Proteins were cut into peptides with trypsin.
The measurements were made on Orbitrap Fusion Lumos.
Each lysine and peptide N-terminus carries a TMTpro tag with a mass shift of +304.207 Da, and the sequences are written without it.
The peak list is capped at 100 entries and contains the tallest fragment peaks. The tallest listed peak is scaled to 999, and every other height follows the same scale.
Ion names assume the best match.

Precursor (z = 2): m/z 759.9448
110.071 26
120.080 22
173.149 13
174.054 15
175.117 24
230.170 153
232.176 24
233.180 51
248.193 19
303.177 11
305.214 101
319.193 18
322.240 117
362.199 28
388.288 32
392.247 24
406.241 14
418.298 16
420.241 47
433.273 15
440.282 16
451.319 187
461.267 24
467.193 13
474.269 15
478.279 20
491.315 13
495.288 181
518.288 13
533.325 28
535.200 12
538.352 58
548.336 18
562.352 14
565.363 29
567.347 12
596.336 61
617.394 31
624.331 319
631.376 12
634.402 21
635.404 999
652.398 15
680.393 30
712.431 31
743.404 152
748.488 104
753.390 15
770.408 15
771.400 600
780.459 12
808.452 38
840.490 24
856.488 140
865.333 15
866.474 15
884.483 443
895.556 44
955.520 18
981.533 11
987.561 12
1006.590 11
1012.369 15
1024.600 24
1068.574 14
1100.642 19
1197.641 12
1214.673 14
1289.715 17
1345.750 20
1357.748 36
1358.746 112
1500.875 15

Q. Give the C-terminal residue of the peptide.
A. K (lysine).

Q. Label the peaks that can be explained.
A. y1 (451.319), y2 (538.352), y3 (635.404), y4 (748.488), y5 (895.556), y6 (1024.600), b1 (495.288), b2 (624.331), b3 (771.400), b4 (884.483), b5 (981.533), b6 (1068.574), y3-18 (617.394), y6-18 (1006.590), b3-18 (753.390), b4-18 (866.474), a2 (596.336), a3 (743.404), a4 (856.488), Imm-F (120.080), cleaved tag (305.214)

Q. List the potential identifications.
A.
1. W(kyn)EFIPSK, 0.90

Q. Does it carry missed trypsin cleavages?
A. No.

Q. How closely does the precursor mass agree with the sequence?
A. The theoretical m/z is 759.9442, which gives an error of +0.7 ppm.

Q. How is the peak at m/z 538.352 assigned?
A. The peak at m/z 538.352 comes from y2, that is, the last 2 residues (SK), charge 1+.